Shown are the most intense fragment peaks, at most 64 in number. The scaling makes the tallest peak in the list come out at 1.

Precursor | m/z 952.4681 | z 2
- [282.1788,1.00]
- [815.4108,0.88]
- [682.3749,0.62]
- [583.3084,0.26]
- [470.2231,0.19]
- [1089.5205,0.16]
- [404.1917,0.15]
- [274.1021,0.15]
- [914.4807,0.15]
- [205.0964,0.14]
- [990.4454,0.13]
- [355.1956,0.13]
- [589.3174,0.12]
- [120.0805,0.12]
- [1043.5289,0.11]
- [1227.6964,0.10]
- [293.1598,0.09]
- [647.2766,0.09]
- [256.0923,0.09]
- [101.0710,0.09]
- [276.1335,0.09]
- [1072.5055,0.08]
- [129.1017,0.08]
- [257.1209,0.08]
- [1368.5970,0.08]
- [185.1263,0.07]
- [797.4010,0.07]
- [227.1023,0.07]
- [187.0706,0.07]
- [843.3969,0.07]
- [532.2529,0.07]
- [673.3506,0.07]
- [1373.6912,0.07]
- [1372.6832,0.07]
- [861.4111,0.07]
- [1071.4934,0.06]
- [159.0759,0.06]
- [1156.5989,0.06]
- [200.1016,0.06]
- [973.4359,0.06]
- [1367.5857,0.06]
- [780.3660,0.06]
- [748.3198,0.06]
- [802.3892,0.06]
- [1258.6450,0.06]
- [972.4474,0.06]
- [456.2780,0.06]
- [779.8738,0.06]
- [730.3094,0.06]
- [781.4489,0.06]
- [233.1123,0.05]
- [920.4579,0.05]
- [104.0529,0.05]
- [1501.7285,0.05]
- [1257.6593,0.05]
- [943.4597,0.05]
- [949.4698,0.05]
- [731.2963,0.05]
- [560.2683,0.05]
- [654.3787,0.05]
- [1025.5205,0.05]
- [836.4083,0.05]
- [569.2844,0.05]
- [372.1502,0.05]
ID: FGAQQDTIEVPEKDLVD
Conf.: 99%
Next best: n/a
Matched intensity: 65% | Cleavages seen: 12 of 16 | Residues the ladder does not order: F1-G2, P11-E12, K13-D14, V16-D17
Fragment assignments:
- [282.1788,1.00] (unassigned)
- [815.4108,0.88] (y7)
- [682.3749,0.62] (int. PEKDLV)
- [583.3084,0.26] (int. PEKDL)
- [470.2231,0.19] (int. PEKD)
- [1089.5205,0.16] (b10)
- [404.1917,0.15] (b4)
- [274.1021,0.15] (unassigned)
- [914.4807,0.15] (y8)
- [205.0964,0.14] (b2)
- [990.4454,0.13] (b9)
- [355.1956,0.13] (int. PEK)
- [589.3174,0.12] (y5)
- [120.0805,0.12] (imm. F)
- [1043.5289,0.11] (y9)
- [1227.6964,0.10] (unassigned)
- [293.1598,0.09] (unassigned)
- [647.2766,0.09] (b6)
- [256.0923,0.09] (unassigned)
- [101.0710,0.09] (imm. Q)
- [276.1335,0.09] (b3)
- [1072.5055,0.08] (b10-NH3)
- [129.1017,0.08] (unassigned)
- [257.1209,0.08] (unassigned)
- [1368.5970,0.08] (unassigned)
- [185.1263,0.07] (unassigned)
- [797.4010,0.07] (y7-H2O)
- [227.1023,0.07] (int. PE)
- [187.0706,0.07] (unassigned)
- [843.3969,0.07] (b8-H2O)
- [532.2529,0.07] (b5)
- [673.3506,0.07] (unassigned)
- [1373.6912,0.07] (y12 M+1)
- [1372.6832,0.07] (y12)
- [861.4111,0.07] (b8)
- [1071.4934,0.06] (b10-H2O)
- [159.0759,0.06] (unassigned)
- [1156.5989,0.06] (y10)
- [200.1016,0.06] (int. AQ)
- [973.4359,0.06] (b9-NH3)
- [1367.5857,0.06] (unassigned)
- [780.3660,0.06] (unassigned)
- [748.3198,0.06] (b7)
- [802.3892,0.06] (unassigned)
- [1258.6450,0.06] (unassigned)
- [972.4474,0.06] (b9-H2O)
- [456.2780,0.06] (int. KDLV)
- [779.8738,0.06] (b14^2)
- [730.3094,0.06] (b7-H2O)
- [781.4489,0.06] (unassigned)
- [233.1123,0.05] (y2)
- [920.4579,0.05] (unassigned)
- [104.0529,0.05] (unassigned)
- [1501.7285,0.05] (unassigned)
- [1257.6593,0.05] (y11)
- [943.4597,0.05] (prec-H2O^2)
- [949.4698,0.05] (unassigned)
- [731.2963,0.05] (b7-NH3)
- [560.2683,0.05] (unassigned)
- [654.3787,0.05] (unassigned)
- [1025.5205,0.05] (y9-H2O)
- [836.4083,0.05] (b15^2)
- [569.2844,0.05] (unassigned)
- [372.1502,0.05] (int. QQD)

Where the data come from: Taxonomy: Homo sapiens. Sample details: extract: whole proteome; method: triplex SILAC (light/medium/heavy), basic reversed-phase fractionation, Q Exactive; silac mix: light lenalidomide 1 uM, medium lenalidomide 10 uM, heavy DMSO; fraction: 13. The fragmentation method was HCD.